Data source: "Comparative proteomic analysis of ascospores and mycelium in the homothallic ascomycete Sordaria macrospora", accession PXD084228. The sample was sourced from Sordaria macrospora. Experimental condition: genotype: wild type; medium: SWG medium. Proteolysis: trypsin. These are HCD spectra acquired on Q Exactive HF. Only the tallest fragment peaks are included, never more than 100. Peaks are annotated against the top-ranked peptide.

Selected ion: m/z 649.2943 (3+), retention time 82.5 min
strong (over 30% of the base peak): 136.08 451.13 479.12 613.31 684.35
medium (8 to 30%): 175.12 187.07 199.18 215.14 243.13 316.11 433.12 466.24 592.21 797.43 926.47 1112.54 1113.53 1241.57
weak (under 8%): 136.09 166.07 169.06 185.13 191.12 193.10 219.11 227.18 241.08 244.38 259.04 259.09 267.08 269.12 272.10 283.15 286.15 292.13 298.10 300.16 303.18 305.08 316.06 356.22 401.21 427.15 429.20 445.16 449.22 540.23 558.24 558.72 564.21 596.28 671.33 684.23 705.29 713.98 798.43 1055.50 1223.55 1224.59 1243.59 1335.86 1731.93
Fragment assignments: y1 175.12, y2 303.18, y3 466.24, y4 613.31, y5 684.35, y6 797.43, y7 926.47, y8 1055.50, y9 1112.54, y10 1241.57, b2 259.04, b3 316.06, b4 479.12, b5 592.21, b6 705.29, y2-NH3 286.15, y3-NH3 449.22, y4-NH3 596.28, y10-H2O 1223.55, a4 451.13, a5 564.21, EG-H2O internal 169.06, LA internal 185.13, EG internal 187.07, AF-CO internal 191.12, IL-CO internal 199.18, LE-CO internal 215.14, AF internal 219.11, IL internal 227.18, LE internal 243.13, YQ internal 292.13, EGE-H2O internal 298.10, LEG internal 300.16, EGE internal 316.11, ILE internal 356.22, LEGE internal 429.20, EGEE internal 445.16, Y immonium 136.08
Candidate: C[Pyro-carbamidomethyl]DGYILEGEELAFYQR, 75%
Measured neutral mass: 1944.861 Da